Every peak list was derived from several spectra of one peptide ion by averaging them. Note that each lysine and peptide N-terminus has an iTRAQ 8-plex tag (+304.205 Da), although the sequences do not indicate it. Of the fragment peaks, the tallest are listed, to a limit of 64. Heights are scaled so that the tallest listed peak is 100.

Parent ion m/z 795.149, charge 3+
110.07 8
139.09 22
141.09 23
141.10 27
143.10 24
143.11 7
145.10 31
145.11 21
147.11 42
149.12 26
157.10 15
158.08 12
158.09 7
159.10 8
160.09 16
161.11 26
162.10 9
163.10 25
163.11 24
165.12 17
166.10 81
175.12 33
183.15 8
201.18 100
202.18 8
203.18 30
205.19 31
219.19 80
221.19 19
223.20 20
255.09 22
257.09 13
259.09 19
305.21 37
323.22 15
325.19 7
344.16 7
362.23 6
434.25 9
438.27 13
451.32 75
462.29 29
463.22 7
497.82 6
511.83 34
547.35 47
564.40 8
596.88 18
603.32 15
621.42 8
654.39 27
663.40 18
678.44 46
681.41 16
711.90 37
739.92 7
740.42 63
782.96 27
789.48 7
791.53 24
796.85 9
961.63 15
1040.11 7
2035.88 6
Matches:
1) GKEVAVDDGILGGLK, very strong
PTMs: only the fixed ones; Elemental formula: C85[13C]21H183N26[15N]3O31; Monoisotopic mass: 2382.4250 Da; Explained intensity: 33%; Protein: Uncharacterized protein YjgR (yjgR, P39342); Order not shown by the fragments: K2-E3
Labelled peaks: 305.21 is tag ion; 362.23 is b1; 451.32 is y1; 462.29 is b3++; 511.83 is b4++; 547.35 is b5++; 564.40 is y2; 596.88 is b6++; 621.42 is y3; 654.39 is b7++; 678.44 is y4; 681.41 is y11++; 711.90 is b8++; 740.42 is b9++; 789.48 is p-NH3+++; 791.53 is y5; 961.63 is y7

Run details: Organism(s): Escherichia coli. The method of fragmentation was HCD.